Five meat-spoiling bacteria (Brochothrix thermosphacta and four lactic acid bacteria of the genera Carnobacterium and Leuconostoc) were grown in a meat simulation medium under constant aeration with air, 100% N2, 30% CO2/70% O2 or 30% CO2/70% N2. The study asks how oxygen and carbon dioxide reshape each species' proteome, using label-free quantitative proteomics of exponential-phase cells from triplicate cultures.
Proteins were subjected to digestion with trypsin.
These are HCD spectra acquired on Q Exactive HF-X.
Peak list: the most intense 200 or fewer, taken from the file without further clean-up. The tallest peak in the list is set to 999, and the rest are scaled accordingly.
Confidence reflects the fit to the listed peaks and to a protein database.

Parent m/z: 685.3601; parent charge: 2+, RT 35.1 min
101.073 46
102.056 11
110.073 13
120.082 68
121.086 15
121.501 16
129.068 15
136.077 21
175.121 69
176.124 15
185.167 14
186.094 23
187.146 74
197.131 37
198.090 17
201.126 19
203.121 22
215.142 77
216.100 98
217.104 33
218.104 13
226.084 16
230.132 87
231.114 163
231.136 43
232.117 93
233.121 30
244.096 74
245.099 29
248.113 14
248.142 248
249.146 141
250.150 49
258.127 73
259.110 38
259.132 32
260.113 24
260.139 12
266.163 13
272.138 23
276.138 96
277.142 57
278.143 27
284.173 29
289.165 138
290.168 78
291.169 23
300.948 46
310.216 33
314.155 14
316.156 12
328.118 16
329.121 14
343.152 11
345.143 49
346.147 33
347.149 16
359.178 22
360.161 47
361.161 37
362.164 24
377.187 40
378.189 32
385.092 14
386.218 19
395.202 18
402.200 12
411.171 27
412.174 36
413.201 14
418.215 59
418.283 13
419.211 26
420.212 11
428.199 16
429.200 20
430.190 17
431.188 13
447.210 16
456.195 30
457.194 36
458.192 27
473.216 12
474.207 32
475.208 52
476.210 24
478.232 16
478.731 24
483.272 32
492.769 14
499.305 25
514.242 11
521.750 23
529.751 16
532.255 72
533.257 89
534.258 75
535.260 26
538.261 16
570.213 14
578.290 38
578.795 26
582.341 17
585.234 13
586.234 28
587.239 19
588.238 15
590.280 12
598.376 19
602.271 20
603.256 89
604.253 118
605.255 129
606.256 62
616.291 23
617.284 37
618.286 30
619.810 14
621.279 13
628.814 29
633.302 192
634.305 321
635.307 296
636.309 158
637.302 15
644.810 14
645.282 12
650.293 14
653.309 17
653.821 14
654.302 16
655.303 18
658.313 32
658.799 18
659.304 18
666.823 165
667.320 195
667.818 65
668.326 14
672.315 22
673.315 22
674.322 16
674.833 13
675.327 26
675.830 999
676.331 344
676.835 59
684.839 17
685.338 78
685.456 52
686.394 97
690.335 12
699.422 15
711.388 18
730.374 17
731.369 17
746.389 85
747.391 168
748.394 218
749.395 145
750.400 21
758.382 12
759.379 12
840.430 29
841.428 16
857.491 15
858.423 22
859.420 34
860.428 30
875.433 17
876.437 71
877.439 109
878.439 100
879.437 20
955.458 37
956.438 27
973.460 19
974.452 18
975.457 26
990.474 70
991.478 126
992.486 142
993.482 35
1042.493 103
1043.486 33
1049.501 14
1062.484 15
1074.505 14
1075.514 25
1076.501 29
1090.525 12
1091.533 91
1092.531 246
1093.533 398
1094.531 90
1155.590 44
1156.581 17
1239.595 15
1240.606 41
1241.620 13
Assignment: LTLSDEEVAQHK (90%)
Modifications: none; Elemental formula: C58H96N16O22; Precursor mass error: +12.5 ppm; Backbone bonds with an ion: 9 of 11; Neutral mass: 1368.706 Da
Peak assignments:
1042.493 → y9
215.142 → b2
187.146 → a2
101.073 → Q immonium
578.290 → y10^2+
197.131 → b2-H2O
955.458 → y8
310.216 → b3-H2O
483.272 → y4
628.814 → y11^2+
840.430 → y7
284.173 → y2
578.795 → y10^2+ M+1
521.750 → y9^2+
711.388 → y6
582.341 → y5
841.428 → y7 M+1
478.232 → y8^2+
1239.595 → y11-NH3
619.810 → y11-H2O^2+
110.073 → H immonium
266.163 → y2-H2O
102.056 → E immonium